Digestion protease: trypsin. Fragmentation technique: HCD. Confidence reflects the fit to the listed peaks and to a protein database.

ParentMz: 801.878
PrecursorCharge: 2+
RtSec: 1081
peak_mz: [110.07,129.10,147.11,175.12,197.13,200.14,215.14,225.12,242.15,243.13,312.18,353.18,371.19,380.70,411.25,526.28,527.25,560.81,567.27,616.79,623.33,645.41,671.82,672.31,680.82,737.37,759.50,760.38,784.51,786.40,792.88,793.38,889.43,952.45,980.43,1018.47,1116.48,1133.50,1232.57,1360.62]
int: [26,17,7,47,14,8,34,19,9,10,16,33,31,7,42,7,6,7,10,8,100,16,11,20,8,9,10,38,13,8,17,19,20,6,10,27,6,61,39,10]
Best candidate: ELQVDEEHPDVHR
Assignment confidence: 99%
Modified residues: none | Molecular formula: C67H103N21O25 | Calculated mass: 1601.7434 Da | Bonds covered: 12 of 12 | Precursor neutral mass: 1601.741 Da
Identified fragments:
623.33 → y5
1133.50 → y9
175.12 → y1
411.25 → y3
1232.57 → y10
760.38 → y6
215.14 → a2
353.18 → b3-H2O
371.19 → b3
1018.47 → y8
110.07 → imm(H)
672.31 → y11-NH3++
889.43 → y7
225.12 → b2-H2O
793.38 → prec-H2O++ iso1
792.88 → prec-H2O++
312.18 → y2
671.82 → y11-H2O++
243.13 → b2
980.43 → b8
1360.62 → y11
737.37 → y12++
242.15 → int LQ
616.79 → y10++
680.82 → y11++
380.70 → y6++
526.28 → y4
952.45 → a8
1116.48 → y9-NH3